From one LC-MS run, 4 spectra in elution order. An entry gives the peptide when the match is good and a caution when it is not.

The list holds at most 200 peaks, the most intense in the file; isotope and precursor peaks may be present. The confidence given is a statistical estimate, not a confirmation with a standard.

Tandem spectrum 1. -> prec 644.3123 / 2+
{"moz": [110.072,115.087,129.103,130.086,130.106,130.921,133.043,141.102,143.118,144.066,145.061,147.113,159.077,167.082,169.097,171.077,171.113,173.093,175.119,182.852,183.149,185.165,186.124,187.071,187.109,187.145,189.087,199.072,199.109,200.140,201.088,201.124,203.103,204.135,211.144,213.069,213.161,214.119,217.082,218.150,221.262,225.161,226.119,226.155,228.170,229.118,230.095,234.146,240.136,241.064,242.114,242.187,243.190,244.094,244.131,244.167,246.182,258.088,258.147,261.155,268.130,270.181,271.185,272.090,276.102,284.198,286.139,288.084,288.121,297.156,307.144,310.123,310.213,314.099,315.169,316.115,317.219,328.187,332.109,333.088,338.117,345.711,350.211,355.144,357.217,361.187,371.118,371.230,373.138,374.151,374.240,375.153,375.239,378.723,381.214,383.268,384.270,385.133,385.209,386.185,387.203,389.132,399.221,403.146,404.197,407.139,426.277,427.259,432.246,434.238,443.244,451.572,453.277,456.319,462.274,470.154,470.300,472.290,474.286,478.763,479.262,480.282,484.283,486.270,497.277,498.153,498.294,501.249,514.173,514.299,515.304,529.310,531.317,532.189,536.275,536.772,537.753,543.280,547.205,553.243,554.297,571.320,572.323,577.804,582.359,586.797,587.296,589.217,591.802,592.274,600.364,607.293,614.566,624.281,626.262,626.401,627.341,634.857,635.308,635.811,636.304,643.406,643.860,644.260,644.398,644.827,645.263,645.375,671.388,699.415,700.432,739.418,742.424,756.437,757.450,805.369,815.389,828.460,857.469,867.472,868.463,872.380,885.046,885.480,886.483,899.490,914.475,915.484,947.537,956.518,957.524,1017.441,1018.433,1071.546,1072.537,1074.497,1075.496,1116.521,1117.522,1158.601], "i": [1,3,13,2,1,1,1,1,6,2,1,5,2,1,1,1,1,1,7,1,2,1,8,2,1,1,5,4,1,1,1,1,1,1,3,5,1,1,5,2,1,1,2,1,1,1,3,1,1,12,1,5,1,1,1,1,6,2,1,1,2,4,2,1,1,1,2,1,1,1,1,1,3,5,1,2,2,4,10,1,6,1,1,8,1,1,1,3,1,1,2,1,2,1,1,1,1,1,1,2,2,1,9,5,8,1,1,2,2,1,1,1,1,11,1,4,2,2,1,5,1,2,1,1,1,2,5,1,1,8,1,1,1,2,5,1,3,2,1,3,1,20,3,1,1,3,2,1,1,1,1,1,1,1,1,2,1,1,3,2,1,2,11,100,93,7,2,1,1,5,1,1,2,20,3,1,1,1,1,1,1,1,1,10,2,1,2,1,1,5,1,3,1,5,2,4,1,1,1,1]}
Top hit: DTDAEGKPLE[Carbamidomethyl]R
ID confidence: fair, 65%
Other possibilities: DTDAEGK[Carbamidomethyl]PLER - speculative, 5%
Localization is not certain.
Observed mass: 1286.610 Da
Peak annotations (first sequence): y4 (571.32); y6 (756.44); y7 (885.48); b3 (332.11); y1 (175.12); a2 (189.09); y9 (1071.55); b3-H2O (314.10); b2 (217.08); y5 (699.42); y8 (956.52); y8²⁺ (478.76); b4 (403.15); y9²⁺ (536.28); b2-H2O (199.07); y10²⁺ (586.80); precursor-H2O²⁺ (635.31); y4 isotope (572.32); precursor-H2O²⁺ isotope (635.81); y7 isotope (886.48); y10²⁺ isotope (587.30); b5 (532.19); internal-DAE (316.12); y7-H2O²⁺ (434.24); y6²⁺ (378.72); y8²⁺ isotope (479.26); y4-NH3 (554.30); y7²⁺ (443.24); y8 isotope (957.52); b4-H2O (385.13); y9²⁺ isotope (536.77); y7-H2O (867.47); internal-EGK-H2O (297.16); internal-TDA (288.12); b5-H2O (514.17); internal-EGK (315.17); b6 (589.22); internal-DAEG (373.14); y2 (361.19); a4 (375.15); y5²⁺ (350.21)

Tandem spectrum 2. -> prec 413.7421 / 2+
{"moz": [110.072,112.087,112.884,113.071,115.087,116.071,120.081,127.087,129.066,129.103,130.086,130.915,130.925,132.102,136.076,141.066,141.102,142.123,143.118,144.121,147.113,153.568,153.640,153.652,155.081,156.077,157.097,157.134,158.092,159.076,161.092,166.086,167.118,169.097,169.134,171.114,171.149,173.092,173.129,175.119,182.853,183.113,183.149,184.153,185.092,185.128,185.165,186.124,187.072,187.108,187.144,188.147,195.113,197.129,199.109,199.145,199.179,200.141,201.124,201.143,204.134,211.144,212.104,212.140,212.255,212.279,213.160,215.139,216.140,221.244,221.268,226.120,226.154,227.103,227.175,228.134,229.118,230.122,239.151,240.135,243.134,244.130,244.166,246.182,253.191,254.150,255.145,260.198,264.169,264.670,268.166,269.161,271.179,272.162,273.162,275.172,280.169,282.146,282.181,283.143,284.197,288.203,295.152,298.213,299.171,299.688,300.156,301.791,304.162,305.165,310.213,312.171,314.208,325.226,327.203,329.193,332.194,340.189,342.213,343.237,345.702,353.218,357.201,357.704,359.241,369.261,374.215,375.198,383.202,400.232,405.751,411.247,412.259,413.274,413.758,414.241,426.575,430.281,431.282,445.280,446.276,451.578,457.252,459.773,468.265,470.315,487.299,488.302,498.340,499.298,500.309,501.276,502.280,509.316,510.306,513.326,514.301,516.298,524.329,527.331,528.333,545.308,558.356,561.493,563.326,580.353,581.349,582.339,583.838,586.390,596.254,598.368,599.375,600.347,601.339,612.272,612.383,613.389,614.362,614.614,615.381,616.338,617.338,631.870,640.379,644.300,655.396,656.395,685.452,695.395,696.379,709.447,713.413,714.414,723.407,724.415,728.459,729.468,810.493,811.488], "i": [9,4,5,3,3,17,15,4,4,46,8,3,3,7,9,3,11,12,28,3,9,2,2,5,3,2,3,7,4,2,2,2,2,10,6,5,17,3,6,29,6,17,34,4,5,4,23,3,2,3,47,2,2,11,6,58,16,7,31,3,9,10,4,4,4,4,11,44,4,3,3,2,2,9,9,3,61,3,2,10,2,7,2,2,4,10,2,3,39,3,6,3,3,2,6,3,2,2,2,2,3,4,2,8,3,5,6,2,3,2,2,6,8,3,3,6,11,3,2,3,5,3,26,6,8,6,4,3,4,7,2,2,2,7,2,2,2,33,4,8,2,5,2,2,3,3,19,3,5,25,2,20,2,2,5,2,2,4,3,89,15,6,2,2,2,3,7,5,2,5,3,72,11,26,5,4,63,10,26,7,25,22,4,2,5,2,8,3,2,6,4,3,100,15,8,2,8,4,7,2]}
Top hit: LDAPAAIR
ID confidence: firm, 99%
Other possibilities: none close
Observed mass: 825.470 Da | Residues the ladder does not order: none
Peak annotations: y5 (527.33); y6 (598.37); b2 (229.12); y5²⁺ (264.17); y4 (430.28); a2 (201.12); y1 (175.12); y7²⁺ (357.20); y5 isotope (528.33); y6 isotope (599.38); internal-APA (240.14); y3 (359.24); y7²⁺ isotope (357.70); b3 (300.16); y6²⁺ (299.69); y5-NH3 (510.31); y2 (288.20); y1-NH3 (158.09); immonium R-NH3 (112.09); y4 isotope (431.28); y5²⁺ isotope (264.67); b2 isotope (230.12); y2-NH3 (271.18); internal-PAAI (353.22); b3-H2O (282.15); a3 (272.16); y3-NH3 (342.21)

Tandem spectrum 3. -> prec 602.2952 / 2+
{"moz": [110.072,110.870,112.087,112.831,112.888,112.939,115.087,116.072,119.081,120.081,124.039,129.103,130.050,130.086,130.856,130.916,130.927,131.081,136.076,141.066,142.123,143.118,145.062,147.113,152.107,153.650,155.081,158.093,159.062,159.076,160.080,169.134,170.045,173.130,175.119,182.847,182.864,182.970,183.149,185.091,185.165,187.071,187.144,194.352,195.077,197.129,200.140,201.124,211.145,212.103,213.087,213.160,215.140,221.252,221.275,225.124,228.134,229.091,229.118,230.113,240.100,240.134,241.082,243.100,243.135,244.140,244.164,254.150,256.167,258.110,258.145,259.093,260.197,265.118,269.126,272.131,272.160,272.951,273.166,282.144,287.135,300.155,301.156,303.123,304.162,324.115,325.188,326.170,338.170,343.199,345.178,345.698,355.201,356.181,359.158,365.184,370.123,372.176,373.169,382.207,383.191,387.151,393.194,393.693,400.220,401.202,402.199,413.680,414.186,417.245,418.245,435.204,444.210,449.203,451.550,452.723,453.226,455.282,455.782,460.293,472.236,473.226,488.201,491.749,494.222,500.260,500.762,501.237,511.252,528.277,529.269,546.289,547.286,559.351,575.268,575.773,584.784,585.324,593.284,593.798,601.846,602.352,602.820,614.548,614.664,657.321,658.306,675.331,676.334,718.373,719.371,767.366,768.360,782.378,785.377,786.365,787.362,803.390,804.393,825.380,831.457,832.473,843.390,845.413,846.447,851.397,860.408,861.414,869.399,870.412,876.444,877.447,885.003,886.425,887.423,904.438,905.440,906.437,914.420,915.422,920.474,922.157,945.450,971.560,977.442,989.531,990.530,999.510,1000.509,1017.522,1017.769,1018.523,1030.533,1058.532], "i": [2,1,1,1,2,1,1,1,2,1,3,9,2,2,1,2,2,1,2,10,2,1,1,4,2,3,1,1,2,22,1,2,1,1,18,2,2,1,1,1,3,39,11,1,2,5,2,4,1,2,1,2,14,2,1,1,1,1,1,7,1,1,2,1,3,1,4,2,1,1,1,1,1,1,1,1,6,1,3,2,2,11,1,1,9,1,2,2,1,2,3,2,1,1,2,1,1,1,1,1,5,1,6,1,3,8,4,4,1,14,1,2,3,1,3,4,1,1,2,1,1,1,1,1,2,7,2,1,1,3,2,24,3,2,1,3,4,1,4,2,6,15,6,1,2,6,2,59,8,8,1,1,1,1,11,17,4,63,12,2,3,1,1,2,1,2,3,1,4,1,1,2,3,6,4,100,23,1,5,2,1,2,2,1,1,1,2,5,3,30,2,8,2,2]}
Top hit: GELTQEELER
ID confidence: firm, 99%
Other possibilities: none close
Protein match: Small ribosomal subunit protein uS13A (RPS18A, P0CX55) | Observed mass: 1202.576 Da | Residues the ladder does not order: G1-E2
Peak annotations: y7 (904.44); y6 (803.39); y5 (675.33); b2 (187.07); y8 (1017.52); y4 (546.29); y7 isotope (905.44); a2 (159.08); y1 (175.12); y6-NH3 (786.37); internal-LT (215.14); y3 (417.25); y6 isotope (804.39); internal-LT-CO (187.14); b3 (300.16); y6-H2O (785.38); y2 (304.16); y8 isotope (1018.52); y5 isotope (676.33); b4 (401.20); internal-TQ (230.11); y8-H2O²⁺ (500.26); y6-H2O²⁺ (393.19); a3 (272.16); y7-H2O (886.43); y5-H2O (657.32); internal-LT-H2O (197.13); y8-H2O (999.51); b4-H2O (383.19); y6²⁺ (402.20); y6-NH3 isotope (787.36); y7-H2O isotope (887.42); y7²⁺ (452.72); y8-H2O isotope (1000.51); internal-EL (243.14); y7-NH3²⁺ (444.21); y4-H2O (528.28); y3-NH3 (400.22); y8-H2O²⁺ isotope (500.76); internal-TQ-H2O (212.10); internal-LTQ-H2O (325.19); internal-TQE (359.16); y2-NH3 (287.14); b6 (658.31); internal-EE-H2O (241.08); internal-LTQ (343.20); b3-H2O (282.14); internal-QE (258.11); y1-NH3 (158.09); internal-TQEE (488.20); y6-H2O²⁺ isotope (393.69); internal-EEL (372.18); internal-QEE (387.15); internal-EL-H2O (225.12); internal-QE-H2O (240.10); y3 isotope (418.25); b3 isotope (301.16); y7 2nd isotope (906.44); y7²⁺ isotope (453.23); b5-H2O (511.25); internal-EE (259.09); a2 isotope (160.08); immonium R-NH3 (112.09); y5²⁺ (338.17); internal-EL isotope (244.14)

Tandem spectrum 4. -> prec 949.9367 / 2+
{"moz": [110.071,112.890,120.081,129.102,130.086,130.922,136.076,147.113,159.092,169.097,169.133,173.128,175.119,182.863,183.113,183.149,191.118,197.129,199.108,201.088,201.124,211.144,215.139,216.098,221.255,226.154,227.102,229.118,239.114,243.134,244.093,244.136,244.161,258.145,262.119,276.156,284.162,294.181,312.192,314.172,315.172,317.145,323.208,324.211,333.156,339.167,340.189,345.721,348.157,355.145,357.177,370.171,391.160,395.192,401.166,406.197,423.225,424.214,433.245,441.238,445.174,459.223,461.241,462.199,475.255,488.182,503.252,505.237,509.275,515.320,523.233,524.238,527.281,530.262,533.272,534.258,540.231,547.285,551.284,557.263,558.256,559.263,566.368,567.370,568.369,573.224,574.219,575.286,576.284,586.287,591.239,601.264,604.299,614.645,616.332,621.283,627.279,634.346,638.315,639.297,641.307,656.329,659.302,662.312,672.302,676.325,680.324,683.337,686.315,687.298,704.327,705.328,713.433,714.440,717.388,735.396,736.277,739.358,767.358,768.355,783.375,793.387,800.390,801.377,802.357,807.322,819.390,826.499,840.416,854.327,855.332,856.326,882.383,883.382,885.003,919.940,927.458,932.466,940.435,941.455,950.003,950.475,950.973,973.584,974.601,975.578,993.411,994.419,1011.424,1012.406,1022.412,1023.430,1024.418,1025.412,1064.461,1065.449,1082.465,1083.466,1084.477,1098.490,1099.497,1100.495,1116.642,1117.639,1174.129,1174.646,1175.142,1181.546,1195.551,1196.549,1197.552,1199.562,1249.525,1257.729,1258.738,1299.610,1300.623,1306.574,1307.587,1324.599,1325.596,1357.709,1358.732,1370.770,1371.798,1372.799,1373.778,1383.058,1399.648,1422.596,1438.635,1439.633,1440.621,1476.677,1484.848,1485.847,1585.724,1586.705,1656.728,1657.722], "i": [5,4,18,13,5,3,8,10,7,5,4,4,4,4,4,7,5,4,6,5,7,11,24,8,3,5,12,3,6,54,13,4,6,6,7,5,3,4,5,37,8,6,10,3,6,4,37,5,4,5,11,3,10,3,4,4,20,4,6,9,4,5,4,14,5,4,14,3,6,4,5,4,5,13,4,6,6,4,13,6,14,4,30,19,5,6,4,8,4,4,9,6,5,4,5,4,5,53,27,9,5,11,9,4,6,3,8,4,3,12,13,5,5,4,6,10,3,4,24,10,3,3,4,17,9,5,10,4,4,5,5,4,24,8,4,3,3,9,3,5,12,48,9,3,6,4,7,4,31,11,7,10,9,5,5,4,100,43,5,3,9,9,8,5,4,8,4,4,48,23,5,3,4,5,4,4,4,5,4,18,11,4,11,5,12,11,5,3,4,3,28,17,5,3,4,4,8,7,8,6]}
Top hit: IEAFNEIAEDSEQFEK
ID confidence: firm, 99%
Other possibilities: none close
Protein match: ATP-dependent molecular chaperone HSP82 (HSP82, P02829) | Observed mass: 1897.859 Da | Residues the ladder does not order: I1-E2
Peak annotations: y9 (1082.47); b2 (243.13); y10 (1195.55); y9 isotope (1083.47); b3 (314.17); y8 (1011.42); y12 (1438.64); a2 (215.14); y7 (882.38); y6 (767.36); y10 isotope (1196.55); y3 (423.23); immonium F (120.08); y11 (1324.60); y12 isotope (1439.63); internal-EAFN (462.20); b5-NH3 (558.26); y4 (551.28); y1-H2O (129.10); b6 (704.33); internal-NE (244.09); b6-NH3 (687.30); y11 isotope (1325.60); internal-NEI (357.18); y1 (147.11); internal-FNE (391.16); y6 isotope (768.36); b3 isotope (315.17); y7 isotope (883.38); internal-NE-CO (216.10); b5 (575.29); y14 (1656.73); y5 (680.32); internal-FN (262.12); y8-H2O (993.41); internal-AFN (333.16); a4 (433.25); y4-NH3 (534.26); y2-H2O (258.15); y14 isotope (1657.72); y11-H2O (1306.57); y1-NH3 (130.09); y9-H2O (1064.46); y9 2nd isotope (1084.48); internal-EA (201.09); y10 2nd isotope (1197.55); b6 isotope (705.33); y2 (276.16); y4-H2O (533.27); b2 isotope (244.14); b5 isotope (576.28); a5 (547.29); internal-NEI-H2O (339.17); internal-EAF (348.16); b7-NH3 (800.39); b4 (461.24); b5-NH3 isotope (559.26); y3-NH3 (406.20); y8-H2O isotope (994.42); y5-H2O (662.31); y11-H2O isotope (1307.59); b6-H2O (686.32)

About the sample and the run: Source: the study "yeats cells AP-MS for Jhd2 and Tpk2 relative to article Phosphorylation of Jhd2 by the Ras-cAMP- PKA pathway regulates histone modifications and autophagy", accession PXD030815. Derived from Saccharomyces cerevisiae. Recorded for this sample: material: affinity-purified protein complexes from cell lysate; medium: YPD rich medium; time: grown to OD600 1.0; extract: anti-FLAG or IgG bead affinity purification, on-bead trypsin digest. The proteins underwent trypsin digestion. Run on Q Exactive HF, fragmented with HCD.